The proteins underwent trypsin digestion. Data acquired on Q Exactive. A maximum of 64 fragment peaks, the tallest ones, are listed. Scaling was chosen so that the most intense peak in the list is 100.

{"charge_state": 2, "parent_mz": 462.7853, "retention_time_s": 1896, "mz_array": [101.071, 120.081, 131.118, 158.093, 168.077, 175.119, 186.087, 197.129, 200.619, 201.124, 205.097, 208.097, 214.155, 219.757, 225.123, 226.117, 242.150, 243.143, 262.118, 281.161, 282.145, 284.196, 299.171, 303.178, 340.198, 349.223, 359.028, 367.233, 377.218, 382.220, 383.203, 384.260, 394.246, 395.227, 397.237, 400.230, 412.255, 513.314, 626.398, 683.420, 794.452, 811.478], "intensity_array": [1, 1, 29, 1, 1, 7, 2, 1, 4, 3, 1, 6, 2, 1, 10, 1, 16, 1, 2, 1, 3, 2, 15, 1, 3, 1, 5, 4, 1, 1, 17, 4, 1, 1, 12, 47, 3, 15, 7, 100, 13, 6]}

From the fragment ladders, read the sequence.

Charge 2+ and m/z 462.7853 put the neutral mass of the precursor at 923.556 Da.

y series, reading in from the C-terminus, initial value water plus a proton (19.018):
y1 175.119: +156.101 = R
y 303.178: +128.059 = possibly Q, or A + G (order not shown)
y 400.230: +97.052 = P
y 513.314: +113.084 = L/I
y 626.398: +113.084 = L/I
y 683.420: +57.022 = G
y 811.478: +128.058 = Q
From the end of the y ladder to the whole peptide (MH+): 113.09 = L/I

b series, N-terminal residue first, counted from a proton (1.007):
b2 242.150: +241.143 = possibly L/I + Q (order not shown)
b3 299.171: +57.021 = G
b4 412.255: +113.084 = L/I

Putting the steps together: LQGLLP<gap 128.059>R. This is not a full sequence. Each L may be isoleucine.

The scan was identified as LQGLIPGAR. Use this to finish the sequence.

GA weighs 128.059, for the gap of 128.059.
Total: 923.555 Da calculated, 923.556 Da from the precursor.

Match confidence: almost certain
What each peak is: 175.119 is y1, 303.178 is y3, 400.230 is y4, 200.619 is y4++, 513.314 is y5, 626.398 is y6, 683.420 is y7, 811.478 is y8, 242.150 is b2, 299.171 is b3, 412.255 is b4, 158.093 is y1-NH3, 382.220 is y4-H2O, 383.203 is y4-NH3, 794.452 is y8-NH3, 225.123 is b2-NH3, 281.161 is b3-H2O, 282.145 is b3-NH3, 394.246 is b4-H2O, 395.227 is b4-NH3, 214.155 is a2, 384.260 is a4, 186.087 is int QG, 226.117 is int PGA, 284.196 is int GLI, 101.071 is Imm-Q